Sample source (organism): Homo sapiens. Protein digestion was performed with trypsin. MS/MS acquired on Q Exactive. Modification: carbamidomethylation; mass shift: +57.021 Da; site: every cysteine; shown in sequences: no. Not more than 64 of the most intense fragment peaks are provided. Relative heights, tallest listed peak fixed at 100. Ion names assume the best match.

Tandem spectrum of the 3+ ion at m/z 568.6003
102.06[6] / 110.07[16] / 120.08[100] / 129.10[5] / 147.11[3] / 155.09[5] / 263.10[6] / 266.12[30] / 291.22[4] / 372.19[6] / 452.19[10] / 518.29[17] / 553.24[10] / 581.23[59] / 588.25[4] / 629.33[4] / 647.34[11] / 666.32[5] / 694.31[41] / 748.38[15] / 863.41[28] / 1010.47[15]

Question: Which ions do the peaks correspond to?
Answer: 147.11 (y1 +K), 518.29 (y3 +K[+114.0429]E), 647.34 (y4 +E), 748.38 (y5 +T), 863.41 (y6 +D), 1010.47 (y7 +F), 266.12 (b2 +HQ), 452.19 (b4 +EG), 581.23 (b5 +E), 694.31 (b6 +I), 129.10 (y1-H2O), 629.33 (y4-H2O), 553.24 (a5), 666.32 (a6), 263.10 (internal FD), 372.19 (internal EK[+114.0429]), 102.06 (immonium E), 110.07 (immonium H), 120.08 (immonium F)

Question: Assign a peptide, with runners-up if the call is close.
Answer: {"HQEGEIFDTEK[+114.0429]EK": "98%"}

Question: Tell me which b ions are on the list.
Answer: b2, b4, b5 and b6.